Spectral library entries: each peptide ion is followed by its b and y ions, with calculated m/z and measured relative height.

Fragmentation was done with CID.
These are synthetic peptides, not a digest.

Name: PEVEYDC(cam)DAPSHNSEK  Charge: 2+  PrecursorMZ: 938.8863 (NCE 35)
#1 (276.155, 2) y2
#2 (326.171, 11) b3
#3 (363.187, 8) y3
#4 (435.209, 2) y8²⁺
#5 (455.214, 18) b4
#6 (477.230, 16) y4
#7 (572.738, 3) y10²⁺
#8 (614.289, 11) y5
#9 (618.277, 21) b5
#10 (630.251, 3) y11²⁺
#11 (701.321, 11) y6
#12 (711.783, 10) y12²⁺
#13 (733.304, 48) b6
#14 (776.304, 18) y13²⁺
#15 (798.374, 100) y7
#16 (801.312, 3) b14²⁺
#17 (825.839, 45) y14²⁺
#18 (865.834, 21) b15²⁺
#19 (869.411, 91) y8
#20 (890.360, 15) y15²⁺
#21 (893.335, 18) b7
#22 (984.438, 15) y9
#23 (1008.362, 60) b8
#24 (1079.399, 26) b9
#25 (1144.469, 63) y10
#26 (1259.496, 39) y11
#27 (1263.483, 8) b11
#28 (1400.542, 20) b12
#29 (1422.559, 32) y12
#30 (1514.585, 9) b13
#31 (1551.602, 13) y13
#32 (1650.670, 5) y14
#33 (1730.660, 2) b15

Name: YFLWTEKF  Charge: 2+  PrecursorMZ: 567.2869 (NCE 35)
#1 (166.086, 5) y1
#2 (294.181, 6) y2
#3 (311.139, 55) b2
#4 (412.221, 3) y6²⁺
#5 (423.224, 5) y3
#6 (424.223, 17) b3
#7 (484.747, 4) b7²⁺
#8 (485.755, 3) y7²⁺
#9 (524.271, 25) y4
#10 (610.302, 12) b4
#11 (710.351, 50) y5
#12 (711.350, 17) b5
#13 (823.435, 100) y6
#14 (840.393, 14) b6
#15 (968.488, 18) b7
#16 (970.503, 4) y7

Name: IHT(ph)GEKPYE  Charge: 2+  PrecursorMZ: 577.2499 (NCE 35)
#1 (245.096, 1) b4²⁺
#2 (251.150, 63) b2
#3 (311.124, 9) y2
#4 (361.671, 2) y6²⁺
#5 (408.177, 53) y3
#6 (422.192, 3) b7²⁺
#7 (432.164, 14) b3
#8 (452.178, 4) y7²⁺
#9 (489.186, 3) b4
#10 (503.723, 74) b8²⁺
#11 (520.708, 100) y8²⁺
#12 (536.271, 39) y4
#13 (618.228, 39) b5
#14 (665.314, 8) y5
#15 (722.336, 37) y6
#16 (746.323, 37) b6
#17 (843.376, 1) b7
#18 (903.350, 38) y7
#19 (1006.439, 5) b8
#20 (1040.408, 2) y8

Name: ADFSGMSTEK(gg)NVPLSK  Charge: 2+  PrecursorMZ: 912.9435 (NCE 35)
#1 (347.229, 3) y3
#2 (421.172, 1) b4
#3 (444.282, 100) y4
#4 (478.193, 2) b5
#5 (514.790, 1) y8²⁺
#6 (543.350, 8) y5
#7 (565.314, 1) y9²⁺
#8 (584.751, 2) b10²⁺
#9 (609.234, 7) b6
#10 (657.393, 11) y6
#11 (674.350, 2) y11²⁺
#12 (691.306, 2) b12²⁺
#13 (696.266, 3) b7
#14 (702.861, 6) y12²⁺
#15 (746.377, 9) y13²⁺
#16 (796.375, 1) b14²⁺
#17 (797.313, 2) b8
#18 (819.911, 20) y14²⁺
#19 (839.891, 3) b15²⁺
#20 (877.425, 3) y15²⁺
#21 (899.531, 11) y7
#22 (926.356, 5) b9
#23 (1028.573, 11) y8
#24 (1129.621, 13) y9
#25 (1168.494, 7) b10
#26 (1216.653, 27) y10
#27 (1282.537, 5) b11
#28 (1347.694, 6) y11
#29 (1381.605, 65) b12
#30 (1404.715, 5) y12
#31 (1491.747, 1) y13
#32 (1591.742, 6) b14
#33 (1678.774, 2) b15

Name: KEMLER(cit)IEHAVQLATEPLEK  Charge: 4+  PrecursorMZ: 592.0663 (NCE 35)
#1 (243.650, 2) y4²⁺
#2 (358.695, 6) y6²⁺
#3 (394.213, 5) y7²⁺
#4 (446.568, 3) b11³⁺
#5 (450.755, 3) y8²⁺
#6 (486.292, 18) y4
#7 (489.254, 23) b12³⁺
#8 (502.269, 2) b4
#9 (514.785, 2) y9²⁺
#10 (515.766, 1) b8²⁺
#11 (526.948, 45) b13³⁺
#12 (550.628, 100) b14³⁺
#13 (564.319, 4) y10²⁺
#14 (578.984, 14) y15³⁺
#15 (615.335, 12) y5
#16 (619.814, 6) b10²⁺
#17 (621.999, 16) y16³⁺
#18 (627.324, 2) b16³⁺
#19 (631.312, 2) b5
#20 (659.675, 3) b17³⁺
#21 (669.348, 26) b11²⁺
#22 (697.370, 4) b18³⁺
#23 (716.383, 59) y6
#24 (733.377, 71) b12²⁺
#25 (740.384, 27) b19³⁺
#26 (746.388, 2) y19³⁺
#27 (787.420, 9) y7
#28 (788.397, 4) b6
#29 (789.919, 48) b13²⁺
#30 (825.438, 17) b14²⁺
#31 (867.973, 1) y15²⁺
#32 (900.504, 3) y8
#33 (901.481, 1) b7
#34 (932.494, 2) y16²⁺
#35 (940.483, 3) b16²⁺

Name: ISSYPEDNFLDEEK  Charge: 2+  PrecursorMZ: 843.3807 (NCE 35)
#1 (405.198, 7) y3
#2 (451.219, 4) b4
#3 (520.225, 4) y4
#4 (618.275, 27) y10²⁺
#5 (633.309, 3) y5
#6 (699.807, 12) y11²⁺
#7 (743.323, 5) y12²⁺
#8 (780.377, 3) y6
#9 (786.839, 4) y13²⁺
#10 (792.341, 4) b7
#11 (894.420, 7) y7
#12 (1009.447, 4) y8
#13 (1138.490, 3) y9
#14 (1166.536, 2) b10
#15 (1235.543, 100) y10
#16 (1281.563, 4) b11
#17 (1398.606, 3) y11
#18 (1410.606, 1) b12
#19 (1485.638, 3) y12
#20 (1539.649, 1) b13

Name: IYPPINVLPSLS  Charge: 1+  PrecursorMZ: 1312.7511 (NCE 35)
#1 (516.303, 1) y5
#2 (797.456, 11) b7
#3 (910.540, 48) b8
#4 (1007.592, 1) b9
#5 (1036.604, 100) y10
#6 (1094.625, 2) b10
#7 (1207.708, 20) b11

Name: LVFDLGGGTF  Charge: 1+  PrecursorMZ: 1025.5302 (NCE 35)
#1 (438.198, 5) y5
#2 (475.255, 8) b4
#3 (551.282, 19) y6
#4 (588.339, 27) b5
#5 (645.361, 25) b6
#6 (666.309, 14) y7
#7 (702.382, 24) b7
#8 (759.404, 43) b8
#9 (813.378, 44) y8
#10 (860.451, 100) b9
#11 (912.446, 2) y9